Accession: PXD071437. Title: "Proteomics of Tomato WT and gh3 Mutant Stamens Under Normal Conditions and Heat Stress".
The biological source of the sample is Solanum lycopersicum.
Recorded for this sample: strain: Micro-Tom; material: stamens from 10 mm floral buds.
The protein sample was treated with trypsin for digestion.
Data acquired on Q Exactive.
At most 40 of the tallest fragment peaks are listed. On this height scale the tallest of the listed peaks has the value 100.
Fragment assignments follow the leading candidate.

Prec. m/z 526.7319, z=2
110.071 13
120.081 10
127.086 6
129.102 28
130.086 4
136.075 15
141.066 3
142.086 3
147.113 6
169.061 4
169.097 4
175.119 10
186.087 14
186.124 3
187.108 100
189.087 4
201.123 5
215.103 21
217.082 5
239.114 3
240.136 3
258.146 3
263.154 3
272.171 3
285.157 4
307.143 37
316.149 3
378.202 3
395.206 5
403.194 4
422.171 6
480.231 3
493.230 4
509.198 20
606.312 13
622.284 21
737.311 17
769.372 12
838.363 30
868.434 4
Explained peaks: y1-H2O = 129.102, y1-NH3 = 130.086, y1 = 147.113, a2 = 187.108, int TD-CO = 189.087, int VT = 201.123, b2 = 215.103, int TD = 217.082, y2 = 307.143, b3 = 316.149, y3 = 422.171, y4 = 509.198, y5 = 622.284, y6 = 737.311, y7 = 838.363
Peptide: DVTDLSDC[+57.0215]K - confident, 99%
Modified residues: carbamidomethylation on C8
Formula: C41H69N11O19S
Precursor mass error: +0.1 ppm
Backbone bonds with an ion: 7 of 8
Species: Solanum lycopersicum
Observed mass: 1051.449 Da